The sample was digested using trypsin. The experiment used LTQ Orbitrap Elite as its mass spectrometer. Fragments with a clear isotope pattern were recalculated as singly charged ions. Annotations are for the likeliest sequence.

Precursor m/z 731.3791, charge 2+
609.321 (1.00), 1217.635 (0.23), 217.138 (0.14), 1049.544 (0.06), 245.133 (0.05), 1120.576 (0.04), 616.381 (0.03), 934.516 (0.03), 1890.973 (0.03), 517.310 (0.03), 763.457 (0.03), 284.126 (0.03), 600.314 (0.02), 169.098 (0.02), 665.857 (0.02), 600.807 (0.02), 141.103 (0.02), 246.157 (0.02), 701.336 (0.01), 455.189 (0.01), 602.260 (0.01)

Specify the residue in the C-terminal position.
R, that is, arginine.

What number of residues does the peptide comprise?
Residue count: 14.

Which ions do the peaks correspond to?
y2 +AR 246.157, y5 +SAI 517.310, y6 +V 616.381, y7 +F 763.457, y9 +GN 934.516, y10 +D 1049.544, y11 +A 1120.576, y12 +P 1217.635, y12++ 609.321, y13++ +I 665.857, b2 +MI 245.133, y12-H2O++ 600.314, y12-NH3++ 600.807, a2 217.138, internal PA-CO 141.103, internal PA 169.098, internal PAD 284.126, internal PADGN 455.189, internal PADGNF 602.260

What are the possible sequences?
MIPADGNFVSAIAR - 99%

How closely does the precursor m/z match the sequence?
Calculated m/z: 731.3796; error: -0.6 ppm.

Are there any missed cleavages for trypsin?
Missed cleavages: none.

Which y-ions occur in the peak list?
y2, y5, y6, y7, y9, y10, y11, y12 and y13.